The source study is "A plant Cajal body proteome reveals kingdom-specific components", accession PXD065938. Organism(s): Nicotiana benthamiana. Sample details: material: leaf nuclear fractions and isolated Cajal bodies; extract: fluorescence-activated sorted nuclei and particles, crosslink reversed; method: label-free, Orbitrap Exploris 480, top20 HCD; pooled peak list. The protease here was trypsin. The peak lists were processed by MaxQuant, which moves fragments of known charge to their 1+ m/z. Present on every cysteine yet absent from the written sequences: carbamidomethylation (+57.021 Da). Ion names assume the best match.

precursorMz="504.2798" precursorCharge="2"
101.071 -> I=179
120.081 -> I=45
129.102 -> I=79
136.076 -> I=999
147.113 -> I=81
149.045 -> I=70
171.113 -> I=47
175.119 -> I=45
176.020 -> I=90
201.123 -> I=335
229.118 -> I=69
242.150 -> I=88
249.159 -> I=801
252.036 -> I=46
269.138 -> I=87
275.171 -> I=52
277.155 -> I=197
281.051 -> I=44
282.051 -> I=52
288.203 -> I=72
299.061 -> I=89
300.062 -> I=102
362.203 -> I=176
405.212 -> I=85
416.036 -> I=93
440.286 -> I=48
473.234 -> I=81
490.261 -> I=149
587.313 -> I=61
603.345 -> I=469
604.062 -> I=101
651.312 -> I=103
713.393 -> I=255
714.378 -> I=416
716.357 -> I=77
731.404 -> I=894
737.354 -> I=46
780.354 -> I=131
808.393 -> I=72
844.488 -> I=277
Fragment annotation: 147.113 -> y1 +K, 275.171 -> y3 +GA, 362.203 -> y4 +S, 490.261 -> y5 +Q, 603.345 -> y6 +L, 731.404 -> y7 +Q, 844.488 -> y8 +L, 277.155 -> b2 +YL, 405.212 -> b3 +Q, 129.102 -> y1-H2O, 201.123 -> y2-NH3, 473.234 -> y5-NH3, 713.393 -> y7-H2O, 714.378 -> y7-NH3, 716.357 -> b6-NH3, 249.159 -> a2, 242.150 -> internal-LQ, 101.071 -> Imm-Q, 136.076 -> Imm-Y
Possible sequences:
1. YLQLQSGAK (99%)
Chemical formula: C45H74N12O14
Error: +0.3 ppm
Explained intensity: 79%
Neutral mass: 1006.545 Da
Order not fixed by the main ion series: G7-A8